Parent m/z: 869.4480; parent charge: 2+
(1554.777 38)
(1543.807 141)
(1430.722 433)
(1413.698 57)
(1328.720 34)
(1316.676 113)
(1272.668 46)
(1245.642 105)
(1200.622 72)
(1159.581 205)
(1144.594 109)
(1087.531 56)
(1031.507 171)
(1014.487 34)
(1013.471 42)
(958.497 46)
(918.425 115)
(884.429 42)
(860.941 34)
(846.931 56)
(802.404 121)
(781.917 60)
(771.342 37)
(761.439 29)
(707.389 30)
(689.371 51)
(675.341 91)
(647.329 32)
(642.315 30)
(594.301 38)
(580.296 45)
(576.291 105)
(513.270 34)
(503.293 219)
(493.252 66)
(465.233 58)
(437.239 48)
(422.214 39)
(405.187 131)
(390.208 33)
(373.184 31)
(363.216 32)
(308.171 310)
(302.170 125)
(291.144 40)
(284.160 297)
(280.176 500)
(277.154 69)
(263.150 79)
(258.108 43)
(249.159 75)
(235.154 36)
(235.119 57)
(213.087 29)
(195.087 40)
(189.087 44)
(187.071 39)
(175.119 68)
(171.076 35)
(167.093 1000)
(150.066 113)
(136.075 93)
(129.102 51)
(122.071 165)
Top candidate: H(+57.02)LNATIINEGDINTR
Confidence: 0.65
Could also be: (+57.02)-HLNATIINEGDINTR - 0.25
The doubt is over which residue is modified.
From protein: Phosphate acetyltransferase (pta, P0A9M8)
Measured neutral mass: 1736.881 Da
Annotated peaks (first sequence):
a1	167.093
y1	175.119
internal-EG	187.071
a2	280.176
b2	308.171
y3-NH3	373.184
y3	390.208
b3-NH3	405.187
b3	422.214
b4	493.252
y4	503.293
b5-H2O	576.291
b5	594.301
y6	675.341
b6-H2O	689.371
b6	707.389
p-NH3 2+	860.941
y8	918.425
y9-NH3	1014.487
y9	1031.507
y10	1144.594
y11	1245.642
y12	1316.676
y13-NH3	1413.698
y13	1430.722
y14	1543.807

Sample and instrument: The sample material stems from Escherichia coli. The protease here was trypsin. The mass spectrometer used was Q Exactive, with HCD as the fragmentation method.